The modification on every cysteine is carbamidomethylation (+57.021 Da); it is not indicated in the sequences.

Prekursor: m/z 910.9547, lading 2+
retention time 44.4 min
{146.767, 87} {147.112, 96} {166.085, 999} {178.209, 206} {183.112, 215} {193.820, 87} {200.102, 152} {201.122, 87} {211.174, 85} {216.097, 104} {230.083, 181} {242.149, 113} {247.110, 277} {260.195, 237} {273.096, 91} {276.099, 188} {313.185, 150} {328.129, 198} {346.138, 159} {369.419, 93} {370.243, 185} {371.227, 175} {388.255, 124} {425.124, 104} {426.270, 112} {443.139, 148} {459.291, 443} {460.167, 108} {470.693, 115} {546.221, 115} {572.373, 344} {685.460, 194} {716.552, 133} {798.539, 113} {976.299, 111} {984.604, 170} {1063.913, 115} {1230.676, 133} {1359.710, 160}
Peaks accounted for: {"459.291": "y4+", "572.373": "y5+", "247.110": "b2+", "260.195": "y2+", "183.112": "b2-CH4SO+", "685.460": "y6+", "370.243": "y3-H2O+", "371.227": "y3-NH3+", "984.604": "y9+", "1359.710": "y12+", "313.185": "int IAQ", "1230.676": "y11+", "388.255": "y3+", "798.539": "y7+", "426.270": "int IIAQ", "460.167": "int QSED", "147.112": "y1+"}
Likeliest peptide: VM[Oxidation]QSEDMADLIIAQLK [near certain, 99%]
Precursor error: -6.1 ppm | Explained intensity: 47% | Cleavages seen: 11 of 15 | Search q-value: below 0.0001 | Species: Flavobacterium johnsoniae | Observed mass: 1819.895 Da | Order not fixed by the main ion series: V1-M2, Q3-S4, D6-M7, A8-D9

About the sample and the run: The sample was obtained from Flavobacterium johnsoniae UW101. Sample conditions: strain: UW101; material: soluble fraction; extract: SDS-PAGE gel bands, trypsin digest. The enzyme used for digestion was trypsin. Instrument: Orbitrap Fusion Lumos.